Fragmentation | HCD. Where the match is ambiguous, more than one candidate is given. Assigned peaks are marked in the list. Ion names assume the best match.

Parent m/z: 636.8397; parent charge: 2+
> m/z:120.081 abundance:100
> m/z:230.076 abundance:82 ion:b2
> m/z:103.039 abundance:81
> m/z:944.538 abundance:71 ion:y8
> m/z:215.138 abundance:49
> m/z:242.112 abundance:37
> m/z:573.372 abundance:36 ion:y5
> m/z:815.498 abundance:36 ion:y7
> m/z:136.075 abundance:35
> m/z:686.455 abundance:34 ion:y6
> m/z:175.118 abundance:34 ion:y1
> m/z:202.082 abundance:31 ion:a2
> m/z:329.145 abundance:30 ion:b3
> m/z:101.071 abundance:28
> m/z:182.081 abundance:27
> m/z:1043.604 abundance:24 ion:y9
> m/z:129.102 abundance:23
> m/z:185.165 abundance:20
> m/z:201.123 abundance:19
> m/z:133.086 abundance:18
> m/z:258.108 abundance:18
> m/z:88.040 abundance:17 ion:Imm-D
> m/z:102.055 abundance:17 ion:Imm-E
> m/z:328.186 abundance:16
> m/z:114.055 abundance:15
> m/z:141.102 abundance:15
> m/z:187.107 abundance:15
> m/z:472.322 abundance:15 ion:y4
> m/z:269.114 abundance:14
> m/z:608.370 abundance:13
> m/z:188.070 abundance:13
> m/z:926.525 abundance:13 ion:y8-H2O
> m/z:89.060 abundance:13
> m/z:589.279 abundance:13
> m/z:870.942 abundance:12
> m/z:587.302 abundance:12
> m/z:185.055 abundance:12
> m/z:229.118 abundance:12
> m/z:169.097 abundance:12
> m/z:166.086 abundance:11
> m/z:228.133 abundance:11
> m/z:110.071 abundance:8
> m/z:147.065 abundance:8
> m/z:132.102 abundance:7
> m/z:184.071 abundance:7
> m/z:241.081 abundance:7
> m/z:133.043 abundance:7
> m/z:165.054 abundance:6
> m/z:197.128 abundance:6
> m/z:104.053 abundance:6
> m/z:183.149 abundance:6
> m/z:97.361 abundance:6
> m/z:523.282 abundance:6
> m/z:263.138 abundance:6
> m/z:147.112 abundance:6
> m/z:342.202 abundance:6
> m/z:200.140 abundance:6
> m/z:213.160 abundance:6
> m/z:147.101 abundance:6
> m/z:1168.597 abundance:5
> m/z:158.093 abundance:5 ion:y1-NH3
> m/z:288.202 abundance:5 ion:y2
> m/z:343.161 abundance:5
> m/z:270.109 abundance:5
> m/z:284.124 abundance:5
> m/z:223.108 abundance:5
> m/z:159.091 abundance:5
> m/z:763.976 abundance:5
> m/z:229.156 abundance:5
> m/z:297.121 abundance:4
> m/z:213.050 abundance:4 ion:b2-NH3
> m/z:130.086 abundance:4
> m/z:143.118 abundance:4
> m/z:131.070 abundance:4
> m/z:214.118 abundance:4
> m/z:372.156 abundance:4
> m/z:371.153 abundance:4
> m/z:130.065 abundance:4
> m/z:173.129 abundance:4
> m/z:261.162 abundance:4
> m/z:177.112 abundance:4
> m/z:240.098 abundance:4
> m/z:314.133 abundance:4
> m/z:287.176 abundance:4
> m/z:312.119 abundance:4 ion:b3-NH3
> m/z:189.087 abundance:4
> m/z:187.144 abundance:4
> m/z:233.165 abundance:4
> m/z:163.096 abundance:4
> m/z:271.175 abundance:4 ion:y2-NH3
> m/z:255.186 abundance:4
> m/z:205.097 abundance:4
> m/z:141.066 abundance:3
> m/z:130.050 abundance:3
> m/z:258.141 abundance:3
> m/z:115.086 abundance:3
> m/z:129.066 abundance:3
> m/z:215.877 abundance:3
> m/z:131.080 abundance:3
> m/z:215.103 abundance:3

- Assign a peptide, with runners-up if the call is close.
  NDVEELTALLR (prob. 0.99)